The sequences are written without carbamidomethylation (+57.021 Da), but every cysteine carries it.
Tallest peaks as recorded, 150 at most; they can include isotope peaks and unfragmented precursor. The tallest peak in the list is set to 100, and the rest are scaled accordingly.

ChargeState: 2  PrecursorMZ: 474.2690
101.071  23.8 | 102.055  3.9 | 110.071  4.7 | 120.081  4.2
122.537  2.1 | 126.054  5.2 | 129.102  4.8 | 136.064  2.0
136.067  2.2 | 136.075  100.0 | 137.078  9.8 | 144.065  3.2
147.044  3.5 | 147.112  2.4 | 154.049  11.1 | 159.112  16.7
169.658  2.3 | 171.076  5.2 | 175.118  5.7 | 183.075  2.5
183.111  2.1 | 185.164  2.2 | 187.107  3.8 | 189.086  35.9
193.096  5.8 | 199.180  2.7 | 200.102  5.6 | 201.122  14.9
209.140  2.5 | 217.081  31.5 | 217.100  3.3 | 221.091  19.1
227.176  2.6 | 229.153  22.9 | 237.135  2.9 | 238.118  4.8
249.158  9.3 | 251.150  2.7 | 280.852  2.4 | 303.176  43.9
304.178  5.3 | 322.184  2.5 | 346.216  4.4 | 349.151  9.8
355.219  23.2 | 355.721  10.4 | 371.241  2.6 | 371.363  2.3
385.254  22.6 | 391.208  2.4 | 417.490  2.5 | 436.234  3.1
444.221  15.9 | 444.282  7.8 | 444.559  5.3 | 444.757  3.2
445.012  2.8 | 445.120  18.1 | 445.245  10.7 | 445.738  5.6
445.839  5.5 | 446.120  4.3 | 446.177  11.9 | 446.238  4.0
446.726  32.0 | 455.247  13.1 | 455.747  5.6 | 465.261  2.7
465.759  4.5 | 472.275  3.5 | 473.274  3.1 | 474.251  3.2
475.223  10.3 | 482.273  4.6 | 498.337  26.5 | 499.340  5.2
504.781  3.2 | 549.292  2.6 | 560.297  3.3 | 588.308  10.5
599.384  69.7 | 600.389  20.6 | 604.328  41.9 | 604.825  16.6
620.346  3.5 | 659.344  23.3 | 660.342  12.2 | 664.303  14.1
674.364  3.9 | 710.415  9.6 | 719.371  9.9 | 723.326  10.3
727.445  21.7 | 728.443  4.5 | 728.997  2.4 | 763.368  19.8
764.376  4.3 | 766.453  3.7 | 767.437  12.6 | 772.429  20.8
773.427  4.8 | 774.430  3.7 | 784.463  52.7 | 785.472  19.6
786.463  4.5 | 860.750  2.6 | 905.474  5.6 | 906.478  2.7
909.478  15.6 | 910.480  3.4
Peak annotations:
ion	m/z
imm. Q	101.071
imm. Y	136.075
imm. Y iso1	137.078
a2+	193.096
b2+	221.091
y2+	229.153
b3+	349.151
y6-H2O++	355.219
y6-H2O++ iso1	355.721
y3+	385.254
parent-H2O++	465.261
y4+	498.337
y4+ iso1	499.340
y5+	599.384
y5+ iso1	600.389
y6-NH3+	710.415
y6+	727.445
y6+ iso1	728.443
y7-H2O+	766.453
y7-NH3+	767.437
y7+	784.463
y7+ iso1	785.472
Best hit: YGQTIRPI
Assignment confidence: 0.99
Mods: none
Theoretical neutral mass: 946.5236 Da
Cleavages seen: 6 of 7
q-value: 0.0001
Species: Homo sapiens
Measured neutral mass: 946.523 Da
Specificity: one end was not made by the enzyme

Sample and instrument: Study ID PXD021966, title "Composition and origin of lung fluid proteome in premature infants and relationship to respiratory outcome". Taxon: Homo sapiens. Conditions of this sample: material: tracheal aspirate; clinical group: intubated premature infant with lung injury. Cleavage enzyme: trypsin. The spectra come from Q Exactive, and fragmentation was by HCD.